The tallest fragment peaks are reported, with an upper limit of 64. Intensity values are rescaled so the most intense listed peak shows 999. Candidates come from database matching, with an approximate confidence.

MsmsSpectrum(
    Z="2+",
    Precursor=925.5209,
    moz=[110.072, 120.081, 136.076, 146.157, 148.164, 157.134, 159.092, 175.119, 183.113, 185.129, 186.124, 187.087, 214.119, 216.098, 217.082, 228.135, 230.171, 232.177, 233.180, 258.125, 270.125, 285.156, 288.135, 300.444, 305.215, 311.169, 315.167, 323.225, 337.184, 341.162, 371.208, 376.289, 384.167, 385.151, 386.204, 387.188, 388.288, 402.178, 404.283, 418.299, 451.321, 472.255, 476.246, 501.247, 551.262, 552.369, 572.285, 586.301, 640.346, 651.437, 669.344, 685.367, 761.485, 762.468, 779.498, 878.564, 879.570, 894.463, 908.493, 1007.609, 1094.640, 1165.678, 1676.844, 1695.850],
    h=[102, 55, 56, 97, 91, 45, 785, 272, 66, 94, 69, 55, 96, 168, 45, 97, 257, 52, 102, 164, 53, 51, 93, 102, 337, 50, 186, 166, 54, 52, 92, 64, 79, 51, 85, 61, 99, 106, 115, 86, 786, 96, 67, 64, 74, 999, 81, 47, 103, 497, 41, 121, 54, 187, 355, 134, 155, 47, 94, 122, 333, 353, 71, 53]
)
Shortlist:
1. LAWTNVASEVQVTK[TMTpro] | 0.99
Modifications: a TMTpro tag on K14
Formula: C77[13C]7H137N19[15N]2O25
Monoisotopic mass: 1849.0270 Da
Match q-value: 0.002
Protein: Titin (TTN, Q8WZ42)
Position in protein: 22527-22540
Taxon: Homo sapiens
Neutral mass: 1849.027 Da
Stretches of unproven order: L1-A2
Ion assignments: a2+ 157.134; imm. W 159.092; b2+ 185.129; NV-CO internal 186.124; NV internal 214.119; TN internal 216.098; SE internal 217.082; VQ internal 228.135; AW internal 258.125; WT-H2O internal 270.125; NVA internal 285.156; WT internal 288.135; cleaved tag 305.215; TNV internal 315.167; b3+ 371.208; WTN-H2O internal 384.167; TNVA internal 386.204; VASE internal 387.188; WTN internal 402.178; y1+ 451.321; b4+ 472.255; WTNV internal 501.247; y2+ 552.369; b5+ 586.301; y3+ 651.437; b6+ 685.367; y4-H2O+ 761.485; y4-NH3+ 762.468; y4+ 779.498; y5+ 878.564; y6+ 1007.609; y7+ 1094.640; y8+ 1165.678

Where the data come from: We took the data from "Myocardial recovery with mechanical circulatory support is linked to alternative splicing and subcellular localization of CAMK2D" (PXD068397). Organism(s): Homo sapiens. Peptides were generated by digestion with trypsin. Run on Q Exactive HF-X. Note that fragments of known charge are reported as if singly charged.